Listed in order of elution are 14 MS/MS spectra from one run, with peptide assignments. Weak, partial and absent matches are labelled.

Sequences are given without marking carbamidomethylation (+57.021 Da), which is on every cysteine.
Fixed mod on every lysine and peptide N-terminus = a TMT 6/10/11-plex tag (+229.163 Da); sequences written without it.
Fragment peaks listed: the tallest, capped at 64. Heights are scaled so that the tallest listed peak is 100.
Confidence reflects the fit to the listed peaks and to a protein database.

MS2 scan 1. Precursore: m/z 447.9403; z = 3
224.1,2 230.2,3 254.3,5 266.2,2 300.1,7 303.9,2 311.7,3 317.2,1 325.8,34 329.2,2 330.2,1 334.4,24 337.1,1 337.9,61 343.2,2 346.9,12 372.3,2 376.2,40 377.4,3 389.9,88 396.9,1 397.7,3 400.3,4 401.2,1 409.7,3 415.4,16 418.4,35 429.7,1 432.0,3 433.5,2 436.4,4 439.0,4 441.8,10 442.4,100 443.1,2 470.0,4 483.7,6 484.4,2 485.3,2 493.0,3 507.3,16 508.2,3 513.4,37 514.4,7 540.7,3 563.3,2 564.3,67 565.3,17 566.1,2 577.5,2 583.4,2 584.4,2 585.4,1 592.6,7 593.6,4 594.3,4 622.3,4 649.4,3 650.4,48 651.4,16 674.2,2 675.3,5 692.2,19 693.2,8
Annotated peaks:
325.8 b4^2
346.9 y4^2
376.2 y1
377.4 y1 iso1
389.9 b5^2
400.3 b2
401.2 b2 iso1
415.4 y5^2
418.4 b6^2
507.3 y2
508.2 y2 iso1
513.4 b3
514.4 b3 iso1
564.3 y3
565.3 y3 iso1
650.4 b4
651.4 b4 iso1
692.2 y4
693.2 y4 iso1
Best candidate: GLIHQGMK [0.99]
Bonds covered: 6 of 7
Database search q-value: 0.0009

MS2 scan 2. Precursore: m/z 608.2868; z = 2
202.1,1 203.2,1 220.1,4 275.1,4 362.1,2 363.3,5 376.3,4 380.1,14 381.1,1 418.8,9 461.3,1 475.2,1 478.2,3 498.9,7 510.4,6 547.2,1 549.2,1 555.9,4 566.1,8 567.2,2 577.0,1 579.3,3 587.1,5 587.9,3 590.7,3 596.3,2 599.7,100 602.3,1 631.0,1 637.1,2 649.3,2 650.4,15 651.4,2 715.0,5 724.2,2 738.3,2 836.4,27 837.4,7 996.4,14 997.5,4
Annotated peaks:
220.1 y2
362.1 y3-H2O
380.1 y3
381.1 y3 iso1
478.2 b2
566.1 y4
567.2 y4 iso1
579.3 b3
599.7 precursor-H2O^2
650.4 b4
651.4 b4 iso1
738.3 y6
836.4 b5
837.4 b5 iso1
996.4 b6
997.5 b6 iso1
Best candidate: TFTAWCNS [0.99]
Bonds covered: 5 of 7
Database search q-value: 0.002

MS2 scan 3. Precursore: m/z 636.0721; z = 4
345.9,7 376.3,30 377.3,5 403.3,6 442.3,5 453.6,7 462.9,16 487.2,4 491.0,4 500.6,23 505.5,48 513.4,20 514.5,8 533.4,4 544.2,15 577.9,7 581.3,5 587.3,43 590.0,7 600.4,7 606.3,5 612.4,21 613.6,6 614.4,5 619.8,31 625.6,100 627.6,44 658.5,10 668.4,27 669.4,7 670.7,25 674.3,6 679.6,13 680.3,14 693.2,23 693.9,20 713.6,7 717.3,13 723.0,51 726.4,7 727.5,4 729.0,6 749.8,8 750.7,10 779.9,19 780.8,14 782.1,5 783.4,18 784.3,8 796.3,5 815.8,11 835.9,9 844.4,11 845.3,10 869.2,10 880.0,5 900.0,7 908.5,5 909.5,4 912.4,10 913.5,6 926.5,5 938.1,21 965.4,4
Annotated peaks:
376.3 y1
377.3 y1 iso1
442.3 b2
505.5 y2
513.4 b3
514.5 b3 iso1
612.4 b4
613.6 b4 iso1
668.4 y3
669.4 y3 iso1
693.2 b10^2
723.0 y9^2
779.9 y10^2
783.4 y4
784.3 y4 iso1
815.8 b12^2
844.4 y11^2
880.0 b13^2
908.5 y12^2
912.4 y5
913.5 y5 iso1
Best candidate: VLAVNQENEHLMEDYEK and a sodium ion in place of a proton (+21.982 Da), position not fixed by the fragments [0.90]
Source protein: Alpha-actinin-4 (ACTN4, O43707)
Taxon: Homo sapiens

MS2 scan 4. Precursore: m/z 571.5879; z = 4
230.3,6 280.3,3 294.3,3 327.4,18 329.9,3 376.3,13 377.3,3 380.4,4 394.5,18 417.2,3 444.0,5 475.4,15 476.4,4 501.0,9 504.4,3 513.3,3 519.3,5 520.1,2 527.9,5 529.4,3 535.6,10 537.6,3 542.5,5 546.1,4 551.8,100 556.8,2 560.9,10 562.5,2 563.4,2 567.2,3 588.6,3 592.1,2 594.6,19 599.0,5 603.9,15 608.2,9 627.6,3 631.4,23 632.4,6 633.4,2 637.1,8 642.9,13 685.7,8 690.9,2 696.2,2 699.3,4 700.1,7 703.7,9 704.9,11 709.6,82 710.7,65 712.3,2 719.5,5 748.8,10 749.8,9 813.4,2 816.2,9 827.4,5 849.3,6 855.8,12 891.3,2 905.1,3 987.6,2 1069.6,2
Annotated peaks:
294.3 b1^2
329.9 b2^2
376.3 y1
377.3 y1 iso1
394.5 b3^2
444.0 b4^2
475.4 y2
476.4 y2 iso1
501.0 b5^2
535.6 y8^2
551.8 b6^2
608.2 b7^2
631.4 y4
632.4 y4 iso1
748.8 y12^2
813.4 y13^2
855.8 b12^2
905.1 b13^2
1069.6 y8
Best candidate: KAEVNTIPGFDGVVK and a sodium ion in place of a proton (+21.982 Da), position not fixed by the fragments [0.90]
Source protein: Propionyl-CoA carboxylase alpha chain, mitochondrial (PCCA, P05165)
Taxon: Homo sapiens

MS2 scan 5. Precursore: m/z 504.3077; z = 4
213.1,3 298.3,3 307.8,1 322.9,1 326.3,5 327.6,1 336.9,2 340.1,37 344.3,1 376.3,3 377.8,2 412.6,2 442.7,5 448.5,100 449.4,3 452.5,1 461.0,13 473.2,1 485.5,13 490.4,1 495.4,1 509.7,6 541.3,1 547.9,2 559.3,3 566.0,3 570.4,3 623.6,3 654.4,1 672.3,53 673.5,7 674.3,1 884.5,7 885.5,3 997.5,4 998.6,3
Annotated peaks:
340.1 y7^3
376.3 y1
448.5 y10^3
461.0 y6^2
547.9 b8^2
559.3 b3
566.0 y8^2
570.4 y3
623.6 y9^2
672.3 y10^2 or b4
884.5 b6
885.5 b6 iso1
997.5 b7
998.6 b7 iso1
Best candidate: LDTIPDIPPPRPPK [0.99]
Bonds covered: 8 of 13
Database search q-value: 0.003
Source protein: GRB2-associated-binding protein 1 (GAB1, Q13480)
Taxon: Homo sapiens

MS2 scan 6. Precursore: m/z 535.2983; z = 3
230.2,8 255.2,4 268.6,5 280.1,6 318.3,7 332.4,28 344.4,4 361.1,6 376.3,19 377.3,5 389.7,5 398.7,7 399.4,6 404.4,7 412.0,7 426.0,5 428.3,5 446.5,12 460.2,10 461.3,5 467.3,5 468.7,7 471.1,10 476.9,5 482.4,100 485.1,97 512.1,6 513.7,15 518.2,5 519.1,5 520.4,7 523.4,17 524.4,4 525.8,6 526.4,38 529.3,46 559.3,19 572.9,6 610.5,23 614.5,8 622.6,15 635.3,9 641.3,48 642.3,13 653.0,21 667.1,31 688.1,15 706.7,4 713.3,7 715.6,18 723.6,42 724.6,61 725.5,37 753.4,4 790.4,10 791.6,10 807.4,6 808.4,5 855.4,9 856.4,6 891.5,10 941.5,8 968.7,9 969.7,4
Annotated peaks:
361.1 b1
389.7 y7^2
446.5 y8^2
460.2 b2
482.4 b7^2
523.4 y10^2
529.3 precursor-H2O^3
559.3 b3
572.9 y11^2
610.5 b10^2
622.6 y12^2
641.3 y6
642.3 y6 iso1
667.1 b11^2
715.6 b12^2
891.5 y8
Best candidate: MVVPGLDGAQIPR + a sodium ion in place of a proton (+21.982 Da) (site open) [0.90]
Source protein: Fatty acid synthase (FASN, P49327)
Taxon: Homo sapiens

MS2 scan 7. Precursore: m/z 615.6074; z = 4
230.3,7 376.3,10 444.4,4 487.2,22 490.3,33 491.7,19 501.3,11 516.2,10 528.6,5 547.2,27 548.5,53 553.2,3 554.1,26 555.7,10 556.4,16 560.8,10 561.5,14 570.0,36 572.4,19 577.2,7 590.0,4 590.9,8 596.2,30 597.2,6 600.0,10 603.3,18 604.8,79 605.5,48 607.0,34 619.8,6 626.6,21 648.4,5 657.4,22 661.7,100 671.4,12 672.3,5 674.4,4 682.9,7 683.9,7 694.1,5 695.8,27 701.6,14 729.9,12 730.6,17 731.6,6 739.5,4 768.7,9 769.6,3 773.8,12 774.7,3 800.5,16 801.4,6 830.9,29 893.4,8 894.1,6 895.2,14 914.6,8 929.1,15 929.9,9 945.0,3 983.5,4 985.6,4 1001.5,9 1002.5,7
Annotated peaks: no ion series assigned
Best candidate: no peptide assigned

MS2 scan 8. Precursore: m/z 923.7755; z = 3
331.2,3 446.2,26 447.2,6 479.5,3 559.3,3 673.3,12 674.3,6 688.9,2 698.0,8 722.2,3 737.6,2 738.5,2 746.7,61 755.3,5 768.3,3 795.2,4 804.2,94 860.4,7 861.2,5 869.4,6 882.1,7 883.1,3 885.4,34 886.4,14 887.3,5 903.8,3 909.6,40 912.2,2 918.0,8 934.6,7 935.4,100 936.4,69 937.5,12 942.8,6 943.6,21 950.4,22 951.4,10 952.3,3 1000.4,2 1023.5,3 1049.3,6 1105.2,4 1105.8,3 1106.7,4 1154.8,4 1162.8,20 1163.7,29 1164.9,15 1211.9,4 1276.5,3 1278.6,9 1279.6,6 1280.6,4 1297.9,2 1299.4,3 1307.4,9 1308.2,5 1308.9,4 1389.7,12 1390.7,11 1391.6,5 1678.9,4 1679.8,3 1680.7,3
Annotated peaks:
331.2 b1
446.2 b2
447.2 b2 iso1
559.3 b3
673.3 b4
674.3 b4 iso1
746.7 b12^2
804.2 b13^2
860.4 b14^2
885.4 b6
886.4 b6 iso1
935.4 y8
936.4 y8 iso1
1000.4 y18^2
1023.5 b17^2
1105.2 b18^2
1162.8 y21^2
1163.7 y10
1278.6 y11
Best candidate: TDLNPDNLQGGDDLDPNYVLSSR with a sodium ion in place of a proton (+21.982 Da) (unlocalised) [0.40]; anything else [0.60]

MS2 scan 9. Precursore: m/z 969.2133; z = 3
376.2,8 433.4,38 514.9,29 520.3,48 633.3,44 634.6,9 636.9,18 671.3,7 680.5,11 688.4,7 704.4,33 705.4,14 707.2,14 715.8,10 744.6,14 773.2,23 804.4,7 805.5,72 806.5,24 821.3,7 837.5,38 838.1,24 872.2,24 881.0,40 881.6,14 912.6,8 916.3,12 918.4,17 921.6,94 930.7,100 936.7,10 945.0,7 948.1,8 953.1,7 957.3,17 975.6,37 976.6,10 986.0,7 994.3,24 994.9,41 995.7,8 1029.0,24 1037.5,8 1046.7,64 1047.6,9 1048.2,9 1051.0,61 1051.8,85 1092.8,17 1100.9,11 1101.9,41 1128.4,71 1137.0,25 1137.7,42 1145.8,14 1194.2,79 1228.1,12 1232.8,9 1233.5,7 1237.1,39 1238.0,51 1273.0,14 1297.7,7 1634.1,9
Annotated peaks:
376.2 y1
433.4 y2
514.9 b5^2
520.3 y3
633.3 y4
636.9 b7^2
680.5 b8^2
688.4 b2
704.4 y5
705.4 y5 iso1
715.8 b9^2
744.6 b10^2
773.2 b11^2
805.5 y6
806.5 y6 iso1
837.5 b12^2
881.0 b13^2
918.4 y7
921.6 b14-H2O^2
930.7 b14^2
975.6 y8
976.6 y8 iso1
994.9 b16^2
1046.7 y9
1047.6 y9 iso1
1051.0 b17^2
1092.8 b18-H2O^2
1101.9 b18^2
1137.0 b19^2
1145.8 y10
1228.1 b21-H2O^2
1232.8 y11
1237.1 b21^2
Best candidate: TKPQDMISAGGESVAGITAISGK [0.99]
Bonds covered: 18 of 22
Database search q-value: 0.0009
Source protein: Calpastatin (CAST, P20810)
Taxon: Homo sapiens

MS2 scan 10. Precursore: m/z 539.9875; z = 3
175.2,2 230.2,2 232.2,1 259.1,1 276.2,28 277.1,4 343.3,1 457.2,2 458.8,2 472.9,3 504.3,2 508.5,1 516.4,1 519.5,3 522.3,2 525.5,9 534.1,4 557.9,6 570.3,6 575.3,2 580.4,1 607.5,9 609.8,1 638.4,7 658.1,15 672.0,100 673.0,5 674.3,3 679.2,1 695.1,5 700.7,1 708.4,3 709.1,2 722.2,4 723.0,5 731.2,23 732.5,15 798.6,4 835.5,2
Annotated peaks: no ion series assigned
Best candidate: unknown

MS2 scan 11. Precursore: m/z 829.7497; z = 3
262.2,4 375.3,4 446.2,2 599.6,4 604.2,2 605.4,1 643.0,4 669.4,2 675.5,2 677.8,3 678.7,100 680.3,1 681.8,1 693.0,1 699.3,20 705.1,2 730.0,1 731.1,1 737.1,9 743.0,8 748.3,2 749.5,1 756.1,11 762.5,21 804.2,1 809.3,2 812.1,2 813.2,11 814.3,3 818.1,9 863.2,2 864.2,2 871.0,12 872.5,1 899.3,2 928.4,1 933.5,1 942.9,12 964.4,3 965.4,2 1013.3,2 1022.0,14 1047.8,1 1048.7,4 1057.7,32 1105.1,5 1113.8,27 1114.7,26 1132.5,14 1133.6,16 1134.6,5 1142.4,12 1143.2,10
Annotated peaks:
262.2 y2
375.3 y3
599.6 b8^2
643.0 b9^2
678.7 b10^2
748.3 y8
749.5 y8 iso1
762.5 b12^2
813.2 b13^2
899.3 b15^2
942.9 b16^2
964.4 y10
965.4 y10 iso1
1022.0 b18^2
1113.8 b20^2
1132.5 y12
1142.4 b21^2
Best candidate: YVLTGRYDSAPATDGSGTALGW [0.99]
Bonds covered: 12 of 21
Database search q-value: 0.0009
Source protein: Streptavidin (P22629)
Taxon: Streptomyces avidinii

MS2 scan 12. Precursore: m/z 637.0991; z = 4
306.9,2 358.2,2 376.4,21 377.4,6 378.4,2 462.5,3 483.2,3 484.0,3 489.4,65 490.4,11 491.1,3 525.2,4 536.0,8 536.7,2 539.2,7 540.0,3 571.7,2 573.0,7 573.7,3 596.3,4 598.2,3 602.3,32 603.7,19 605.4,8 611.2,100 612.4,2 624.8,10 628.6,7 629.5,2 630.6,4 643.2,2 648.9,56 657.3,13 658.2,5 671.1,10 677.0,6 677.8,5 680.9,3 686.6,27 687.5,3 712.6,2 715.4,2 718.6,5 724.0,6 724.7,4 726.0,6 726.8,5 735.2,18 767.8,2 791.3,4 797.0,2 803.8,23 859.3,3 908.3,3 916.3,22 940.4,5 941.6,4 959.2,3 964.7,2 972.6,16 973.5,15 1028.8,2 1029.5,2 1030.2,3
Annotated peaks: no ion series assigned
Best candidate: not identified

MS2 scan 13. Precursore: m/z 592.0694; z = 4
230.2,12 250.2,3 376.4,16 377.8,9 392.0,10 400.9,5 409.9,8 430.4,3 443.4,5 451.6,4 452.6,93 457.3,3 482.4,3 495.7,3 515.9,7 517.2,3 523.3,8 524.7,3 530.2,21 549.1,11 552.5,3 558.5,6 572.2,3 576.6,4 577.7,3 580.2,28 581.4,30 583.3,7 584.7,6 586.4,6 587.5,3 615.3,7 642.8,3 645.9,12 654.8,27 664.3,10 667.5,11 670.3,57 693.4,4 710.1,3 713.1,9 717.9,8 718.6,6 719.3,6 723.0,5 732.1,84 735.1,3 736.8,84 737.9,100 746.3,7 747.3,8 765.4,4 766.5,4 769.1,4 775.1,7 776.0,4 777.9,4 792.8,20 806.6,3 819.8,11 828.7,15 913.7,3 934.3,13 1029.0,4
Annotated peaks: no ion series assigned
Best candidate: no peptide assigned

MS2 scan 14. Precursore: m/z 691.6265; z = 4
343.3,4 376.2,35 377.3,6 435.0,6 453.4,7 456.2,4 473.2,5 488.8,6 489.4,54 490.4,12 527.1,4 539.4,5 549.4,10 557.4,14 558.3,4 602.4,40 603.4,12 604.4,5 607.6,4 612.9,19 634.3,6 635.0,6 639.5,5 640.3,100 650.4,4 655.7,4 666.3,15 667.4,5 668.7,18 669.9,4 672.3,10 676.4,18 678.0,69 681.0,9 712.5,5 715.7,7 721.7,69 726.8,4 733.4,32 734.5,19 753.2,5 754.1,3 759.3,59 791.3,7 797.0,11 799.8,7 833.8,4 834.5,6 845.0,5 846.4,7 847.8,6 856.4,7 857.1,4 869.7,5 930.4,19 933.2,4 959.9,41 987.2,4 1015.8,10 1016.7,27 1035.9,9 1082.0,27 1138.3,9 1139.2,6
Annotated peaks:
343.3 b1
376.2 y1
377.3 y1 iso1
456.2 b2
489.4 y2
490.4 y2 iso1
539.4 b3-H2O
549.4 y7^2
557.4 b3
558.3 b3 iso1
602.4 y3
603.4 y3 iso1
676.4 b4-H2O
733.4 y4
734.5 y4 iso1
846.4 y5
856.4 y13^2
930.4 y14^2
959.9 b15^2
987.2 y15^2
1015.8 b16^2
1035.9 y16^2
1082.0 b17^2
1138.3 b18^2
Best candidate: IITHPNFNGNTLDNDIMLIK and a sodium ion in place of a proton (+21.982 Da), position not fixed by the fragments [0.90]
Source protein: Trypsin (P00761)
Taxon: Sus scrofa

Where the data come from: The biological source of the sample is Homo sapiens. The study maps proteins near the angiotensin II type 1 receptor (AT1R) after stimulation with six ligands of different bias (full agonist, partial agonist, G protein-biased and beta-arrestin-biased agonists) at 90 s, 10 min and 60 min, using APEX peroxidase proximity labeling in receptor-overexpressing cells. Biotinylated proteins were enriched and quantified by multiplexed TMT proteomics, with four independent experiments per time point. Doxycycline-induced AT1R-APEX cells, biotin-phenol/H2O2 labeling, TCA precipitation, streptavidin enrichment, LysC/trypsin on-bead digestion, SL-TMT labeling and pooling, Sep-Pak C18; Orbitrap Fusion / Fusion Lumos LC-MS/MS. Recorded for this sample: material: cells (streptavidin-enriched proximity-labeled proteins); genotype: doxycycline-inducible AT1R-APEX overexpression; extract: biotin-streptavidin enrichment; method: TMT multiplexed labeling, Orbitrap. The peptides result from digestion with trypsin. The experiment used CID for fragmentation. Fragments were measured at unit resolution, so match them within 0.5 m/z.